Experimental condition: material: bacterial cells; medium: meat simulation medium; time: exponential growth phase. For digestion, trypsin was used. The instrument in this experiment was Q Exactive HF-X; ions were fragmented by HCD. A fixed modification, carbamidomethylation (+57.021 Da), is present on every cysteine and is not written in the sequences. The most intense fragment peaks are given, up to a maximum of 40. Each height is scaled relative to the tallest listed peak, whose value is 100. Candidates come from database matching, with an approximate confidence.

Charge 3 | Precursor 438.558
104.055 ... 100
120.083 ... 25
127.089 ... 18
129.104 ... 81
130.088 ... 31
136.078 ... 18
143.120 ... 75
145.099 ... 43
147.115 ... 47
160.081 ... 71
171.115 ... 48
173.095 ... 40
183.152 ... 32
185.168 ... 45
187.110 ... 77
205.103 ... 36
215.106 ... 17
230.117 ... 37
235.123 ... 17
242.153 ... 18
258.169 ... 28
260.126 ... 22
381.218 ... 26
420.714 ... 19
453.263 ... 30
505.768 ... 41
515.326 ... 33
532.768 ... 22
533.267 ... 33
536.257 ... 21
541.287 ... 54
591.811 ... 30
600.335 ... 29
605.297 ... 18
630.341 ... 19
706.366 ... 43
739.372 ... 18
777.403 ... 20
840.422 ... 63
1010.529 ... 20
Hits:
  MTAGITDKDYAK, 0.99
Elemental formula: C56H92N14O20S | Theoretical neutral mass: 1312.6333 Da | Intensity explained: 44% | Backbone bonds with an ion: 7 of 11 | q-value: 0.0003 | From protein: Penicillin-binding transpeptidase domain-containing protein (CNY62_03105, A0A1D2LX13) | Protein positions: 389-400 | Taxon: Brochothrix thermosphacta
Assigned peaks: 104.055 is Imm-M | 129.104 is y1-H2O+ | 130.088 is y1-NH3+ | 136.078 is Imm-Y | 147.115 is y1+ | 205.103 is a2+ | 230.117 is internal TAG | 381.218 is y3+ | 420.714 is y7++ | 505.768 is y9++ | 532.768 is y10-NH3++ | 541.287 is y10++ | 591.811 is y11++ | 739.372 is y6+ | 840.422 is y7+ | 1010.529 is y9+
Another precursor seems to contribute: VAAVEMTR (2+), giving 171.115 is b2+ | 242.153 is b3+ | 536.257 is y4+ | 706.366 is y6+ | 777.403 is y7+